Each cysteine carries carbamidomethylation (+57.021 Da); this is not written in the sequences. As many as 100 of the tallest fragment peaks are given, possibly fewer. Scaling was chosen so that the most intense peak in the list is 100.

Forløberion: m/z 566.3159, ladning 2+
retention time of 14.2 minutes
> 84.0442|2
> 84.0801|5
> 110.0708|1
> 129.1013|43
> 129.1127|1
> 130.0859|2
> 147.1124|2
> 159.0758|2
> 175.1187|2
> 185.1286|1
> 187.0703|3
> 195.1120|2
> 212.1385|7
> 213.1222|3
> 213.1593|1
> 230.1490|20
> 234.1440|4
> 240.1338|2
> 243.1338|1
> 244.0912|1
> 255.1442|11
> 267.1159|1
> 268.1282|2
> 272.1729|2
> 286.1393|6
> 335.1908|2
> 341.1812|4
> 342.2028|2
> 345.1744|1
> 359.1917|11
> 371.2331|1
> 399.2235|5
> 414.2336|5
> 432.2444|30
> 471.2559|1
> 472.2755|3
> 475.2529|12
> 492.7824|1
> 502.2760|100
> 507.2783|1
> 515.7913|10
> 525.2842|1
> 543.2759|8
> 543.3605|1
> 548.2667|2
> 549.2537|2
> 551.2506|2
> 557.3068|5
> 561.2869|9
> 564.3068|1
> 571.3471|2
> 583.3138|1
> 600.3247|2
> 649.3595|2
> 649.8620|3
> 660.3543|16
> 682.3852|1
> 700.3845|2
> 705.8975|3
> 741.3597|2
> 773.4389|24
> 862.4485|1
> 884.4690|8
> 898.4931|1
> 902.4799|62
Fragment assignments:
147.1124,y_1
234.1440,y_2
335.1908,y_3
432.2444,y_4
561.2869,y_5
660.3543,y_6
773.4389,y_7
902.4799,y_8
515.7913,y_9^2+
230.1490,b_2
359.1917,b_3
472.2755,b_4
571.3471,b_5
700.3845,b_6
399.2235,b_7^2+
898.4931,b_8
129.1013,y_1-H2O
130.0859,y_1-NH3
414.2336,y_4-H2O
543.2759,y_5-H2O
884.4690,y_8-H2O
507.2783,y_9-NH3^2+
212.1385,b_2-H2O
213.1222,b_2-NH3
341.1812,b_3-H2O
557.3068,p-H2O^2+
213.1593,internal LV
243.1338,internal EL
268.1282,internal PTS-H2O
286.1393,internal PTS
342.2028,internal ELV
84.0442,E-H2O immonium
84.0801,K-NH3 immonium
Best match: TKELVEPTSK
Chance of being right: 99%
Modifications: none
Elemental formula: C49H86N12O18
Precursor error: -0.9 ppm
Explained intensity: 64%
Bonds covered: 9 of 9
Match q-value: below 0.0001
Source protein: MAG1 (MAG1, S8F4K6)

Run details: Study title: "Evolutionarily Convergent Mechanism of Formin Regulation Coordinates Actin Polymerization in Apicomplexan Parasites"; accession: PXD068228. Organism of origin: Toxoplasma gondii ME49. Recorded for this sample: strain: ME49; extract: in-gel tryptic digest. Proteolysis was carried out with trypsin. Instrument of acquisition: Orbitrap Eclipse.